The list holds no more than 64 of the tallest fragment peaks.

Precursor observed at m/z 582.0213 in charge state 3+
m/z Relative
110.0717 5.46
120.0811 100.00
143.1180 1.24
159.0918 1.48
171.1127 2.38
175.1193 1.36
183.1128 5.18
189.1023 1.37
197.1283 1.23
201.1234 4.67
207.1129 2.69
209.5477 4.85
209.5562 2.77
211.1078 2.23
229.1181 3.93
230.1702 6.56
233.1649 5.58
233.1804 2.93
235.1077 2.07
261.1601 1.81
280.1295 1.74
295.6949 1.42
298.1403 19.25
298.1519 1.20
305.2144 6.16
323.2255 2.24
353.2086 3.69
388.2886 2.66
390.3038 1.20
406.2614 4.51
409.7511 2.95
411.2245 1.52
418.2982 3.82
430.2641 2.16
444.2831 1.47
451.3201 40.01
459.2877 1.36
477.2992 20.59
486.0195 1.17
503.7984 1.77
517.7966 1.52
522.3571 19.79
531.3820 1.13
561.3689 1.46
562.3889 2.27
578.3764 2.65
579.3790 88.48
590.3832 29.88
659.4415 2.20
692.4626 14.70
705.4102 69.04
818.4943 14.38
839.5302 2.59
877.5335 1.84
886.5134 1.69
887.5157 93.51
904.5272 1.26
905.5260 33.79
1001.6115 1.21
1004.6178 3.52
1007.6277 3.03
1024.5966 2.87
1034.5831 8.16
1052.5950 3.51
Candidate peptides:
* [+304.2071]-TAIDLSFLGAK[+304.2071]: firm
Modified residues: a TMTpro tag on the N-terminus and a TMTpro tag on K11 | Molecular formula: C68[13C]14H136N14[15N]4O22 | Error: -0.4 ppm | Share of listed intensity explained: 86% | Source protein: F-actin-monooxygenase MICAL3-like (LOC103048923, A0A9F5IF36) | Protein positions: 101-111 | Organism: Python bivittatus | Observed mass: 1743.042 Da
Ions assigned:
imm F	120.0811
LG-CO internal	143.1180
LG internal	171.1127
LS-H2O internal	183.1128
LS internal	201.1234
SF-CO internal	207.1129
ID internal	229.1181
FL-CO internal	233.1649
SF internal	235.1077
FL internal	261.1601
whole tag	305.2144
b1	406.2614
y1	451.3201
b2-H2O	459.2877
b2	477.2992
y2	522.3571
y3-H2O	561.3689
a3	562.3889
y3	579.3790
b3	590.3832
y4	692.4626
b4	705.4102
b5	818.4943
y5	839.5302
a6	877.5335
b6-H2O	887.5157
b6	905.5260
a7	1024.5966
b7-H2O	1034.5831
b7	1052.5950

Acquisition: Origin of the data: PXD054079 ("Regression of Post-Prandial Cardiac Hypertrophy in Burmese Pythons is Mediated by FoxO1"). In terms of species, the sample is from Python bivittatus. Recorded for this sample: material: heart ventricle tissue; mixed: pooled feeding timepoints (TMT multiplex). Digestion: trypsin. What were the spectra measured on? Q Exactive HF-X. Note that fragments of known charge are reported as if singly charged.